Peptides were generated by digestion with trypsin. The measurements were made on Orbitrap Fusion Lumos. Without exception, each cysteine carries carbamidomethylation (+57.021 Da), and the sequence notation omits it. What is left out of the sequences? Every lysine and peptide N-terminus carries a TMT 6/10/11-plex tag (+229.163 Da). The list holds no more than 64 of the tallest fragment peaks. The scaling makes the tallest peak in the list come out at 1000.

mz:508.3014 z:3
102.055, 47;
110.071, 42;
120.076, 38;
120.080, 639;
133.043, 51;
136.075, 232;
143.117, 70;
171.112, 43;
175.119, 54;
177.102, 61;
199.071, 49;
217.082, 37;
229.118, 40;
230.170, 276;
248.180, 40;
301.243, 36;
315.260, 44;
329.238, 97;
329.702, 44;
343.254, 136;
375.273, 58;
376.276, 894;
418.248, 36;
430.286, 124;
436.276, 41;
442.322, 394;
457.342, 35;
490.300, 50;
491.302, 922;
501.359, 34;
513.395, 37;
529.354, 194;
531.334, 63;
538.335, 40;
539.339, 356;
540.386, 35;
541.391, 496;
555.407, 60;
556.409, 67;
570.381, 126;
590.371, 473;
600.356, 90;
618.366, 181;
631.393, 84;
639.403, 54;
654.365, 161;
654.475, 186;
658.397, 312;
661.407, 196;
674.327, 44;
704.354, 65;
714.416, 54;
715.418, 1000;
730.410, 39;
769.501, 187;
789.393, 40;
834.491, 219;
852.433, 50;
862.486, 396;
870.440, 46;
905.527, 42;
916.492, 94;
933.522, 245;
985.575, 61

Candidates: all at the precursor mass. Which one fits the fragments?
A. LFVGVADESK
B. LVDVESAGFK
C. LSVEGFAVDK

Selected: C, LSVEGFAVDK. b and y ion matches: 2 for A, 3 for B and 11 for C.

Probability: 99%
Fragment ions: 102.055: imm(E); 120.080: imm(F); 143.117: int(AV-CO); 171.112: int(AV); 229.118: int(VE); 230.170: intact tag; 315.260: a1; 343.254: b1; 376.276: y1; 430.286: b2; 491.302: y2; 501.359: a3; 529.354: b3; 590.371: y3; 658.397: b4; 661.407: y4; 715.418: b5; 834.491: a6; 862.486: b6; 905.527: a7; 933.522: b7